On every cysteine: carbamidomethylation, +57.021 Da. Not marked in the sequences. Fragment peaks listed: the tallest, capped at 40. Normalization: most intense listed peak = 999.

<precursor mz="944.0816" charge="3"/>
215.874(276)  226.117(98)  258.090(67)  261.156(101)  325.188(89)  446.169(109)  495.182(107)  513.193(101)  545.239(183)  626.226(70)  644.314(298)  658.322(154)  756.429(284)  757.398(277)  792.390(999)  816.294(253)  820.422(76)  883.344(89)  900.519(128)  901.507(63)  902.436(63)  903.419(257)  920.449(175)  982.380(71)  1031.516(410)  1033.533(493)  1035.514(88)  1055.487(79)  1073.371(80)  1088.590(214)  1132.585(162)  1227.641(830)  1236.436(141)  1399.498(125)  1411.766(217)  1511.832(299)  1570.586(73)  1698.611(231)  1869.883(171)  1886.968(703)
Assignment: CVHAGMCPCYYGNQVIQPSAEFNK - very likely
Precursor mass error: +3.5 ppm | Explained intensity: 36% | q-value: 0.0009 | Protein match: Mucin 5.1, oligomeric mucus/gel-forming (muc5.1, X1WBL9) | Position in protein: 735-758 | Protein's organism: Danio rerio | Observed mass: 2829.223 Da | Residues whose order the peaks leave open: C1-C7, P8-C9, G12-N13, P18-F22, N23-K24
Fragment ions:
mz,ion
261.16,y2
792.39,y7
816.29,b7
902.44,y8-H2O
903.42,y8-NH3
920.45,y8
1033.53,y9
1073.37,b9
1132.59,y10
1236.44,b10
1399.50,b11
1570.59,b13
1698.61,b14

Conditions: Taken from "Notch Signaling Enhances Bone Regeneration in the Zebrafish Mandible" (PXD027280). The specimen is from Danio rerio. Sample details: material: regenerating mandible tissue. The peptides come from proteins digested with trypsin. The measurements were made on Q Exactive HF. Fragment peaks have been charge-reduced to 1+ wherever their charge could be determined.